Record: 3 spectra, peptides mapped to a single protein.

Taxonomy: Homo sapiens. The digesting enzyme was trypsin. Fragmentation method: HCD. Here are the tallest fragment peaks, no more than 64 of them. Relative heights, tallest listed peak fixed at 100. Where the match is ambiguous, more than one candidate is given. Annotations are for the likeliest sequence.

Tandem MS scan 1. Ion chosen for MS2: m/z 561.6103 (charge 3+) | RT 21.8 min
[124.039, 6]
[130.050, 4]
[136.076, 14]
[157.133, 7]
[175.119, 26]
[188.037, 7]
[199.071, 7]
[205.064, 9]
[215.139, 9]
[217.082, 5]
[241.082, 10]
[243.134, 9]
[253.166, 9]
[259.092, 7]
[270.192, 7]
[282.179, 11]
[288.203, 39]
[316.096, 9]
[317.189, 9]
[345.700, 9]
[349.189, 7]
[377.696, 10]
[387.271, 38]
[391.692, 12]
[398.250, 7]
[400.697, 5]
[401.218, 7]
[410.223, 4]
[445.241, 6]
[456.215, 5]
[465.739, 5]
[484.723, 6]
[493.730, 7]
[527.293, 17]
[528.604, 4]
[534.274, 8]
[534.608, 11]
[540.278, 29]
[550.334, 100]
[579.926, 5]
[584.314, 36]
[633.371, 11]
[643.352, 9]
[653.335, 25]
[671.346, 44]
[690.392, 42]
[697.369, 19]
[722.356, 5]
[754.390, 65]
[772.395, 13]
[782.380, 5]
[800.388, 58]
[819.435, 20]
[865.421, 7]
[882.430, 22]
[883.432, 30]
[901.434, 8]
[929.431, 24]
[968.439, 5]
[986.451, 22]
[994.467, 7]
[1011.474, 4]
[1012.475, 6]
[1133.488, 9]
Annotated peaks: y1 175.12, y2 288.20, y3 387.27, y4 550.33, y5 697.37, y5++ 349.19, y6 754.39, y6++ 377.70, y7 883.43, y8 1012.48, b2 270.19, b3 398.25, b4 527.29, b5 584.31, b6 671.35, b7 800.39, b7++ 400.70, b8 929.43, b9 986.45, b9++ 493.73, b10 1133.49, y5-CH4SO 633.37, y5-CH4SO++ 317.19, y6-CH4SO 690.39, y6-CH4SO++ 345.70, y7-CH4SO 819.44, y7-H2O 865.42, y8-H2O 994.47, b2-NH3 253.17, b6-H2O 653.34, b7-H2O 782.38, b7-H2O++ 391.69, b8-H2O++ 456.22, b9-H2O 968.44, b9-H2O++ 484.72, a6 643.35, a7 772.40, a8 901.43, precursor-CH4SO+++ 540.28, internal SE-H2O 199.07, internal GM[+15.9949] 205.06, internal SE 217.08, internal EE-H2O 241.08, internal EE 259.09, imm Y 136.08
What it could be:
  LRQEGSEEGM[+15.9949]YVLR (99%)

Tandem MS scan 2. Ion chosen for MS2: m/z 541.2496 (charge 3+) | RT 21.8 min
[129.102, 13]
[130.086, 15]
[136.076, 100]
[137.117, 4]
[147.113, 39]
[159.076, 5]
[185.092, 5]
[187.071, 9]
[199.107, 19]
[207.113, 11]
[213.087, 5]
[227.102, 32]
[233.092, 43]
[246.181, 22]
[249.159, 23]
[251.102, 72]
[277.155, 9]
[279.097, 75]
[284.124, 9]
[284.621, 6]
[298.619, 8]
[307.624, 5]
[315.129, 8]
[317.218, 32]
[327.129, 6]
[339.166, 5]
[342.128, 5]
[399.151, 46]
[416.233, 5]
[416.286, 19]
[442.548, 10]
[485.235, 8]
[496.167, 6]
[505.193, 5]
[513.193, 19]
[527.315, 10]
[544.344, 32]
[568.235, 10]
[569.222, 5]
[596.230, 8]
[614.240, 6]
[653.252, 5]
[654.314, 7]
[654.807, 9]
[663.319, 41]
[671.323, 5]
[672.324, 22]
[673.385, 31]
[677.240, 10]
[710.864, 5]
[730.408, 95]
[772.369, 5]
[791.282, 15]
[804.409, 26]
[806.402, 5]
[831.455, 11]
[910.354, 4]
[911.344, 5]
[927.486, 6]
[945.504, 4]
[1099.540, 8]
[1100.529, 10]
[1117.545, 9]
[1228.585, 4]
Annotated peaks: y1 147.11, y2 246.18, y3 317.22, y4 416.29, y5 544.34, y6 673.39, y7 730.41, y8 831.46, y8++ 416.23, y9 945.50, y11 1117.55, y13++ 672.32, b2 279.10, b4 505.19, b6 677.24, b7 791.28, y1-H2O 129.10, y1-NH3 130.09, y5-NH3 527.32, y9-H2O 927.49, y11-H2O 1099.54, y11-NH3 1100.53, y12-H2O 1228.59, y13-H2O++ 663.32, a2 251.10, internal TG 159.08, internal DP-CO 185.09, internal EG 187.07, internal PE-CO 199.11, internal DP 213.09, internal PE 227.10, internal PEG 284.12, internal GEQ 315.13, internal DPE 342.13, internal DPEG 399.15, internal PEGDN 513.19, internal PEGDNT 614.24, imm Y 136.08
What it could be:
  YDPEGDNTGEQVAVK (99%)

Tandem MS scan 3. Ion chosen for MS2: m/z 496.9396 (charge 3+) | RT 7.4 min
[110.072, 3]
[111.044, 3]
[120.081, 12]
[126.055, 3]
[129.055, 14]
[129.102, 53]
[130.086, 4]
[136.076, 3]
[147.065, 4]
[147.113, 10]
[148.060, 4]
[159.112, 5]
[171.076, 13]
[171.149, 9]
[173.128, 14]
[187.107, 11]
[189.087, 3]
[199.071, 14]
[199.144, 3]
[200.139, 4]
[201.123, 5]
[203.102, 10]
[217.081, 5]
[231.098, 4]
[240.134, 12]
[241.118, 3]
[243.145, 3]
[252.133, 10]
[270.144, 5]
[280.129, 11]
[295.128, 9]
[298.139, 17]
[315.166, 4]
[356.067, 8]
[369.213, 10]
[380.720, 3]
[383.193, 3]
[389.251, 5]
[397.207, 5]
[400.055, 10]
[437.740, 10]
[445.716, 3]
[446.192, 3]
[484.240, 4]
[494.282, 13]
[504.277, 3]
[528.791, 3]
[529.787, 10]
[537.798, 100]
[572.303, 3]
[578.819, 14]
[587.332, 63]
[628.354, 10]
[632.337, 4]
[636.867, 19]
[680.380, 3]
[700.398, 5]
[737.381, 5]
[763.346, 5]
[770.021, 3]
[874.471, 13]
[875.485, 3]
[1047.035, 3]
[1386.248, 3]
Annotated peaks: y1 147.11, y3 389.25, y4 504.28, y5 632.34, y6++ 380.72, y7 874.47, y7++ 437.74, y8++ 494.28, y9++ 537.80, y10++ 587.33, y11++ 636.87, y12++ 680.38, b2 217.08, y1-H2O 129.10, y1-NH3 130.09, y9-H2O++ 528.79, y10-NH3++ 578.82, y11-NH3++ 628.35, b2-H2O 199.07, b3-H2O 298.14, b4-H2O 397.21, b5-H2O 484.24, a2 189.09, internal SV-CO 159.11, internal VV-CO 171.15, internal SI-CO 173.13, internal SV 187.11, internal VV 199.14, internal SI 201.12, internal NK 243.15, internal SIN 315.17
What it could be:
  ESVVSINKQDNKK (99%)

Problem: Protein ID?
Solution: Tyrosine-protein kinase JAK1 (JAK1, P23458).

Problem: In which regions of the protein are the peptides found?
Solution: ESVVSINKQDNKK (379-391), LRQEGSEEGMYVLR (453-466), YDPEGDNTGEQVAVK (894-908).

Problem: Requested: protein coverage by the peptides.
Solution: That is 42 of 1154 residues, so 4%.